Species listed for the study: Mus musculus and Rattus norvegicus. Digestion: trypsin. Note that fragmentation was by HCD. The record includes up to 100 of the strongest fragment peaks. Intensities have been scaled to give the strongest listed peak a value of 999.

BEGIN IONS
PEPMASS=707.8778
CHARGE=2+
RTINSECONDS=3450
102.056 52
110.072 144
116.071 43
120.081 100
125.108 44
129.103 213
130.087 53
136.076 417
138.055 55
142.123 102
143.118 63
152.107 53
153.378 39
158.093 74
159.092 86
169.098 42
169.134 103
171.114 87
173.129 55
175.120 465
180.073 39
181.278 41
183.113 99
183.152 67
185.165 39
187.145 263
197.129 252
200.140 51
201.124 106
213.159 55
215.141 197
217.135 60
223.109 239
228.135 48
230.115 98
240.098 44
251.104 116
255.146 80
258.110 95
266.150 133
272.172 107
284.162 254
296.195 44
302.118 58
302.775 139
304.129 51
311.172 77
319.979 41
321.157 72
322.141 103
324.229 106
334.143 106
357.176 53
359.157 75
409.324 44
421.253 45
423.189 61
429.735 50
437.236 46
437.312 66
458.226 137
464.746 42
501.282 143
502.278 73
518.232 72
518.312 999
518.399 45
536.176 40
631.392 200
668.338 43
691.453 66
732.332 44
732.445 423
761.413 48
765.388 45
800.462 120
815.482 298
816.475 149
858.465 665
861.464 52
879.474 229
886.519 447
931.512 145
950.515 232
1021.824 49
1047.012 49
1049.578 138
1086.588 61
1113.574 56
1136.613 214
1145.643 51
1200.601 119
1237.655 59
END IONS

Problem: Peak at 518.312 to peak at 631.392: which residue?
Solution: Gap 113.080: leucine or isoleucine (L/I), residue mass 113.084.

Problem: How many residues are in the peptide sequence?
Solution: Residues: 12.

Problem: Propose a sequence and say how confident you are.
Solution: LTSYAM(+15.99)TIPFVR
ID confidence: 99%

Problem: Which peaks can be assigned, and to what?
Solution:
120.08 → Imm-F
136.08 → Imm-Y
158.09 → y1-17
175.12 → y1
187.15 → a2
197.13 → b2-18
215.14 → b2
284.16 → b3-18
304.13 → internal SYA-18
322.14 → internal SYA
421.25 → y3
423.19 → internal TSYA
501.28 → y4-17
518.31 → y4
631.39 → y5
732.45 → y6
815.48 → y7-64
861.46 → y7-18
879.47 → y7
886.52 → y8-64
950.52 → y8
1049.58 → y9-64
1113.57 → y9
1136.61 → y10-64
1200.60 → y10
1237.66 → y11-64

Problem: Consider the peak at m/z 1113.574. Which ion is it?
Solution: Assignment for m/z 1113.574: y9, i.e. the last 9 residues (YAMTIPFVR), charge 1+.

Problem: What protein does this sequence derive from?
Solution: Trifunctional enzyme subunit alpha, mitochondrial (Hadha, Q64428, Rattus norvegicus), residues 268 to 279.

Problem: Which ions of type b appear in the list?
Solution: b2.

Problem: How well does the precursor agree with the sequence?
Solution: Since the calculated m/z is 707.8736, the error works out to +6.0 ppm.